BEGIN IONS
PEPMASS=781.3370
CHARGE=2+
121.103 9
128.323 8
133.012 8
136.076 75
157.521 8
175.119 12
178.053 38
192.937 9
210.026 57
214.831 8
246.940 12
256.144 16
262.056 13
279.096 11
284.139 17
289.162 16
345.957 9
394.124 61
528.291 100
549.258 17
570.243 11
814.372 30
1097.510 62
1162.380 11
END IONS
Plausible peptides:
1) YDDAPWGNDPAAGGR [0.99]
Mods: none
Chemical formula: C67H92N20O24
Theoretical neutral mass: 1560.6593 Da
Bonds covered: 7 of 14
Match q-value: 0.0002
Observed mass: 1560.659 Da
Annotated peaks: 175.119 (y1 +R), 289.162 (y3 +GG), 528.291 (y6 +PAA), 814.372 (y9 +GND), 1097.510 (y11 +PW), 549.258 (y11²⁺), 279.096 (b2 +YD), 394.124 (b3 +D), 256.144 (PW-CO internal), 284.139 (PW internal), 136.076 (imm. Y)

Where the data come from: The peptides result from digestion with trypsin. Acquired on Orbitrap Fusion. The peak lists were processed by MaxQuant, which moves fragments of known charge to their 1+ m/z.